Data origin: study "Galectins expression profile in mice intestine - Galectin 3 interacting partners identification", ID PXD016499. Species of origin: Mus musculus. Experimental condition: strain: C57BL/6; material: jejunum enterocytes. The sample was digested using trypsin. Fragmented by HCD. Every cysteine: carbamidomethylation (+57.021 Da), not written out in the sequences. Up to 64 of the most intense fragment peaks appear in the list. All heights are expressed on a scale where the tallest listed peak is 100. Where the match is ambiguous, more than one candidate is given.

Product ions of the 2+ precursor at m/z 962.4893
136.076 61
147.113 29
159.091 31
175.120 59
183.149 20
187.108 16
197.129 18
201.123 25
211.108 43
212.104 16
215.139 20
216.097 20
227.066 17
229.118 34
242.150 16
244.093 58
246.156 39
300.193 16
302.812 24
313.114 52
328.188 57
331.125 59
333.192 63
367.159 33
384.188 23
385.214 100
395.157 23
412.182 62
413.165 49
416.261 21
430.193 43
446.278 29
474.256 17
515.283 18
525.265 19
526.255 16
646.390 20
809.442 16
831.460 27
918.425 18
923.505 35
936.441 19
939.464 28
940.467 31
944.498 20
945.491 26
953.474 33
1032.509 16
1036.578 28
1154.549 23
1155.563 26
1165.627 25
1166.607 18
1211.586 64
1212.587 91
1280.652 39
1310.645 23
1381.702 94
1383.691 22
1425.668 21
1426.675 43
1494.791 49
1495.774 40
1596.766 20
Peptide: QDSVITDEINYSLIWK (confidence 0.99)
PTMs: none
Elemental formula: C87H134N20O29
Theoretical neutral mass: 1922.9626 Da
Explained intensity: 46%
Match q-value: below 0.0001
Protein: Glutamate--cysteine ligase catalytic subunit (Gclc, P97494)
Taxon: Mus musculus
Order not shown by the fragments: Q1-D2, N10-Y11, S12-L13
Explained peaks: 136.076 Y immonium; 147.113 y1; 159.091 W immonium; 187.108 int(SV); 197.129 int(IT-H2O); 201.123 int(SL); 215.139 int(IT); 216.097 a2; 227.066 b2-NH3; 244.093 b2; 300.193 int(SVI); 313.114 b3-H2O; 331.125 b3; 333.192 y2; 412.182 b4-H2O; 413.165 b4-NH3; 430.193 b4; 446.278 y3; 525.265 b5-H2O; 526.255 b5-NH3; 646.390 y5; 923.505 y7; 1036.578 y8; 1165.627 y9; 1280.652 y10; 1381.702 y11; 1494.791 y12